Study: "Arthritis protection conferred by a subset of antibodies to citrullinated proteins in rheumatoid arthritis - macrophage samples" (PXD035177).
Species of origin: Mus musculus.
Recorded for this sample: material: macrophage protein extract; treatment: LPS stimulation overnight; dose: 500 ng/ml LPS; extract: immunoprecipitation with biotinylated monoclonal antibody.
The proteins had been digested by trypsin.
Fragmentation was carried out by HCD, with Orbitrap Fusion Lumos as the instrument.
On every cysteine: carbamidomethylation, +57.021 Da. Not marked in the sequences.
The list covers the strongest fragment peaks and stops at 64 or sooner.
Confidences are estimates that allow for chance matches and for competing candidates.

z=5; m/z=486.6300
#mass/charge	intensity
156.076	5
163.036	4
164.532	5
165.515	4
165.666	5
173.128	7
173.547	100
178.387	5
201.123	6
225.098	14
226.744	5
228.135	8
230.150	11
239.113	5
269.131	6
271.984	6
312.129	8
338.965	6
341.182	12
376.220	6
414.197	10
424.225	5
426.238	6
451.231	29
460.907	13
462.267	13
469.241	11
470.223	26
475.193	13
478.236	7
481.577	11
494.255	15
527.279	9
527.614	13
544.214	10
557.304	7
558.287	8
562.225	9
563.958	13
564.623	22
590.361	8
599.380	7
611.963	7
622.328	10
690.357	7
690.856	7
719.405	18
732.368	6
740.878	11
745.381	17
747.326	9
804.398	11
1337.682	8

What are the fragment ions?
- 462.267: y4
- 590.361: y5
- 719.405: y6
- 557.304: y10++
- 690.357: y12++
- 740.878: y13++
- 494.255: y13+++
- 527.279: y14+++
- 225.098: b2
- 312.129: b3
- 475.193: b4
- 562.225: b5
- 732.368: y13-NH3++
- 544.214: b5-H2O
- 527.614: y14+++ iso1
- 690.856: y12++ iso1

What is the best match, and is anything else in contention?
HSSYSCQVTHEGHTVEKSLSR
Confidence: 99%

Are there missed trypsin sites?
1 altogether: after K17.

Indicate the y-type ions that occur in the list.
y4, y5, y6, y10, y12, y13 and y14.

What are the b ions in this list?
b2, b3, b4 and b5.

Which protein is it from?
Ig lambda-1 chain C region (P01843), residues 81 to 101; number of other genes with the same peptide: 5.